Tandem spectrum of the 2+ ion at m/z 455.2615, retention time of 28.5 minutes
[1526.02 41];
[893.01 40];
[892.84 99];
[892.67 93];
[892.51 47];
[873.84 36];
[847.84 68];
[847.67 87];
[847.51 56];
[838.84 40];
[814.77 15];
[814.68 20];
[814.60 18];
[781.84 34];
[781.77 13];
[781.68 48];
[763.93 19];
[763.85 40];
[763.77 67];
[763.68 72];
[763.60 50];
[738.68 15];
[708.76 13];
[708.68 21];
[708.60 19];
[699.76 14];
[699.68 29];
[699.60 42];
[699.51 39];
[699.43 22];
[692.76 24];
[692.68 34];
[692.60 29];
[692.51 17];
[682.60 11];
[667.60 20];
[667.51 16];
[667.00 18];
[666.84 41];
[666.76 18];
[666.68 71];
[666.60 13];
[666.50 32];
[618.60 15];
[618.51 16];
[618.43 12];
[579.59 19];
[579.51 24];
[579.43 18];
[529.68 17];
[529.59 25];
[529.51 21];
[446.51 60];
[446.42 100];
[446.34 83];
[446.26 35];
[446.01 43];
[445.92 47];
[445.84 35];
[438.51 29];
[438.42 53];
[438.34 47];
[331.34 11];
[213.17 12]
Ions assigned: y3 +LAK (331.34), y5 +VV (529.59), y6 +H (666.68), y7 +D (781.68), y8 +G (838.84), b6 (579.51), b7 +L (692.68), b8 +A (763.68), precursor-H2O^2+ (446.42)
Possible peptides:
#1 AGDHVVLAK 0.85
Modified residues: none; Mass error: +0.5 ppm; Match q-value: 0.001; Measured neutral mass: 908.508 Da; Specificity: one end was not made by the enzyme

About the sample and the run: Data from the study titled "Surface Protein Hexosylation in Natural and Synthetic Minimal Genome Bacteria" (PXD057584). Species in the dataset: Mycoplasmoides genitalium G37 and Mycoplasma mycoides subsp. capri str. GM12. The study tests whether the surface protein hexosylation system, which uses hexoses cleaved from exogenous oligosaccharides, is conserved in minimal-genome mycoplasmas, including the synthetic minimal bacterium JCVI-Syn3A. Membrane-enriched proteins were digested and analysed by LC-MS/MS to find hexosylated peptides and sites. Sample details: strain: JCVI-Syn3A; material: membrane-enriched cell fraction; genotype: synthetic minimal genome; medium: SP4 medium with 3 mg/mL maltose; time: stationary phase; extract: trypsin/Lys-C digest, C18 cleanup. Proteins were subjected to digestion with trypsin. Spectra from LTQ Orbitrap Velos Pro. Fragment tolerance: 0.5 m/z.